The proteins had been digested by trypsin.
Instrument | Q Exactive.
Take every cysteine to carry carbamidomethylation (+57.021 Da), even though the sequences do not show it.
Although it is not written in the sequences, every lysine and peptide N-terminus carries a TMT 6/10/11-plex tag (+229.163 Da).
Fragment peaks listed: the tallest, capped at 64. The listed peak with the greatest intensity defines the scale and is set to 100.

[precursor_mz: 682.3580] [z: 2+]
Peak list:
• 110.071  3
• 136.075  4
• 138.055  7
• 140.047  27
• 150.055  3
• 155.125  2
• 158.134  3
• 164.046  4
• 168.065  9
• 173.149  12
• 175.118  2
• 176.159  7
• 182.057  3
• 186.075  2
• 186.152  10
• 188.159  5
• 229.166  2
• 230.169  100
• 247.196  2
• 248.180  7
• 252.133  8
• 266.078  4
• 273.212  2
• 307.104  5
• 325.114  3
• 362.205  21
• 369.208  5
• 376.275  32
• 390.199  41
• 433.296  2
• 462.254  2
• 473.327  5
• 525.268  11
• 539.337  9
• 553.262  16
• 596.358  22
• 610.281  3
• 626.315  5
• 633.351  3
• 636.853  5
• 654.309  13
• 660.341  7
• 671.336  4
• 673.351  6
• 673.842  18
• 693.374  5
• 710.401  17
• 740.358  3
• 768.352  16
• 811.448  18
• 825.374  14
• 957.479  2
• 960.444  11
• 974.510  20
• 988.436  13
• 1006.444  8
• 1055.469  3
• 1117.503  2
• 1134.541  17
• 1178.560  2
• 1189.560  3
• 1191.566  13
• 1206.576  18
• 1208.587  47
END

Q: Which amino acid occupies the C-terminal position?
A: Lysine (K)

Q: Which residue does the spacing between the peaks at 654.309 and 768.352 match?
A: The gap is 114.043, which matches asparagine (N), residue mass 114.043.

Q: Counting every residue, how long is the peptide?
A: 7 residues in total.

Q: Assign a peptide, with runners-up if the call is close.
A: CYTNGYK
Conf.: very strong
Lower-ranked matches: none

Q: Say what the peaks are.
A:
* 230.169 = cleaved tag
* 390.199 = b1+
* 376.275 = y1+
* 596.358 = y3+
* 362.205 = a1+
* 974.510 = y6+
* 811.448 = y5+
* 673.842 = parent-NH3++
* 710.401 = y4+
* 553.262 = b2+
* 768.352 = b4+
* 825.374 = b5+
* 654.309 = b3+
* 988.436 = b6+
* 960.444 = a6+
* 525.268 = a2+
* 539.337 = y2+
* 673.351 = parent-H2O++
* 693.374 = y4-NH3+
* 626.315 = a3+
* 136.075 = immonium Y
* 740.358 = a4+
* 957.479 = y6-NH3+

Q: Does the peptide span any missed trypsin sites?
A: There are none.

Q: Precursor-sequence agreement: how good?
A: Expected m/z 682.3577; deviation +0.5 ppm.